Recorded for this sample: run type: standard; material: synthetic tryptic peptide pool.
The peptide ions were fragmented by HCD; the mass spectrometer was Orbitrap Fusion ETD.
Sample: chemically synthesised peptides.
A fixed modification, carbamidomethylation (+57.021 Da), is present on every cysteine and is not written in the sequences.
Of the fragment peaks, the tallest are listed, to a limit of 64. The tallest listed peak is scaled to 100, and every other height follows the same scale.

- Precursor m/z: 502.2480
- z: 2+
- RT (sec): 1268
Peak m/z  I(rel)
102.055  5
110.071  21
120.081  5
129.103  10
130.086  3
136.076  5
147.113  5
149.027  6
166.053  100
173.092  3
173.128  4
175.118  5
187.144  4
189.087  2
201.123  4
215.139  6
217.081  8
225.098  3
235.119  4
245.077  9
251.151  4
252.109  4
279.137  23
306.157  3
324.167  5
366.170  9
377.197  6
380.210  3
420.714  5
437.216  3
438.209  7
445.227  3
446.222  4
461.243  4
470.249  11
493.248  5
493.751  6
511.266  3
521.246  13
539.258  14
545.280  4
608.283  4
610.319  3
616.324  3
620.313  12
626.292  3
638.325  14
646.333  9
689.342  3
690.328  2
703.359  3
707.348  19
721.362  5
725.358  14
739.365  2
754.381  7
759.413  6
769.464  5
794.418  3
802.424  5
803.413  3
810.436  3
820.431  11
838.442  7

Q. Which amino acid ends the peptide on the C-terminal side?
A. It is methionine (M).

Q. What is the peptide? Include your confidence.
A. VSHNTVSLM(ox) (confidence 99%)

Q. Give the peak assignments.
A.
| m/z | ion |
|---|---|
| 102.055 | y(1)-CH4SO |
| 110.071 | H immonium |
| 166.053 | y(1) |
| 173.128 | internal TV-CO |
| 201.123 | internal TV |
| 215.139 | y(2)-CH4SO |
| 225.098 | internal SH |
| 252.109 | internal HN |
| 279.137 | y(2) |
| 306.157 | b(3)-H2O |
| 324.167 | b(3) |
| 366.170 | y(3) |
| 438.209 | b(4) |
| 470.249 | p-CH4SO(2+) |
| 511.266 | a(5) |
| 521.246 | b(5)-H2O |
| 539.258 | b(5) |
| 616.324 | y(6)-CH4SO |
| 620.313 | b(6)-H2O |
| 638.325 | b(6) |
| 707.348 | b(7)-H2O |
| 725.358 | b(7) |
| 810.436 | a(8) |
| 820.431 | b(8)-H2O |
| 838.442 | b(8) |

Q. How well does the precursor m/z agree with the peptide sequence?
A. m/z (calc) = 502.2475; error = +1.0 ppm.